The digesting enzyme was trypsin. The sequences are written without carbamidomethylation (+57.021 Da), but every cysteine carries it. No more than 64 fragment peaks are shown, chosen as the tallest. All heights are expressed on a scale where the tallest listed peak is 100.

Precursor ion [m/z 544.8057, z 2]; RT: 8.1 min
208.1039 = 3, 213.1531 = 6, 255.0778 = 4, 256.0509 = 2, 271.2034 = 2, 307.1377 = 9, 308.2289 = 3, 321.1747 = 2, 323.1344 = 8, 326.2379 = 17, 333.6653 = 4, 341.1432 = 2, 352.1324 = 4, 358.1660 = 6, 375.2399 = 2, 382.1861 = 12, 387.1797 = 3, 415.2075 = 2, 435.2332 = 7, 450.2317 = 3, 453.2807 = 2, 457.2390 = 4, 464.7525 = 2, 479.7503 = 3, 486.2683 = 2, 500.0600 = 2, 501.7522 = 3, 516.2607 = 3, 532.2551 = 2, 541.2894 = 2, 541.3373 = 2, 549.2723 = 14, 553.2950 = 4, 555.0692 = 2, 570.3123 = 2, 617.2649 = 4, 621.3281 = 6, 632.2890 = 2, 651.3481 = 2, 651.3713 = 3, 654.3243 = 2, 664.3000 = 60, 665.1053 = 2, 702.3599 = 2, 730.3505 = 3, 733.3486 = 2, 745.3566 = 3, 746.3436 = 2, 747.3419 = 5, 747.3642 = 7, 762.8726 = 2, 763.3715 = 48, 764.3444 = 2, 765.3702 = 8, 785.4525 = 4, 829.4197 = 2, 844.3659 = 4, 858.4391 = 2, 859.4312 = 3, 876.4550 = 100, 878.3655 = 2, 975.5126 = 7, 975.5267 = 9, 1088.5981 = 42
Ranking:
- IVLVDNKCK | 0.99
Mods: only the fixed ones
Formula: C47H85N13O14S
Precursor error: -8.4 ppm
Explained intensity: 71%
Bond coverage: 7 of 8
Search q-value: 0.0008
Protein: Immunoglobulin J chain (JCHAIN, P01591)
Protein positions: 28-36
Species: Homo sapiens
Measured neutral mass: 1087.597 Da
Order taken from the database: C8-K9
Fragment matches: 213.1531 b2, 307.1377 y2, 308.2289 b3-H2O, 326.2379 b3, 358.1660 internal-DNK, 382.1861 y6^2+, 435.2332 y3, 479.7503 y8-NH3^2+, 532.2551 y4-NH3, 549.2723 y4, 664.3000 y5, 745.3566 y6-H2O, 746.3436 y6-NH3, 763.3715 y6, 858.4391 y7-H2O, 859.4312 y7-NH3, 876.4550 y7, 975.5267 y8, 1088.5981 p